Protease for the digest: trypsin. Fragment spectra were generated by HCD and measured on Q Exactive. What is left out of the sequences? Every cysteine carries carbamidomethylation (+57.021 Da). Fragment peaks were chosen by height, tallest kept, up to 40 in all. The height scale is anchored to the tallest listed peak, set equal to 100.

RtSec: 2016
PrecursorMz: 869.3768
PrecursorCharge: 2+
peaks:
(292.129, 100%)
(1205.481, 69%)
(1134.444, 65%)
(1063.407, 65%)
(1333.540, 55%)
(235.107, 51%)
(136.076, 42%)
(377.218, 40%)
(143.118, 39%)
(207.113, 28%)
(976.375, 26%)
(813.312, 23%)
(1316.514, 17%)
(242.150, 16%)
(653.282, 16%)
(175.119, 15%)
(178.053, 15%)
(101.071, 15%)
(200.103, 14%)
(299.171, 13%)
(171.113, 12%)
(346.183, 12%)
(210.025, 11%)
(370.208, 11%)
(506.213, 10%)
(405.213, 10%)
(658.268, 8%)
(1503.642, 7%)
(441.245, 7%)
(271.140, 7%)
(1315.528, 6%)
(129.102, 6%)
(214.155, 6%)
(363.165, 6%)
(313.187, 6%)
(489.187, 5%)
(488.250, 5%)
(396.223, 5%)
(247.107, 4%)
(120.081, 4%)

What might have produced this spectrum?
YAGIQAASYCFCGNR, probability 99%

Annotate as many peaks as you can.
imm Q at 101.071, imm F at 120.081, imm Y at 136.076, internal-GI-CO at 143.118, internal-GI at 171.113, y1 at 175.119, internal-QA at 200.103, a2 at 207.113, internal-IQ-CO at 214.155, b2 at 235.107, internal-IQ at 242.150, internal-QAA at 271.140, b3 at 292.129, internal-GIQ at 299.171, internal-IQA at 313.187, y3 at 346.183, internal-AGIQ at 370.208, a4 at 377.218, b4 at 405.213, y4-NH3 at 489.187, y4 at 506.213, y5 at 653.282, y11-H2O^2 at 658.268, y6 at 813.312, y7 at 976.375, y8 at 1063.407, y9 at 1134.444, y10 at 1205.481, y11-H2O at 1315.528, y11-NH3 at 1316.514, y11 at 1333.540, y13 at 1503.642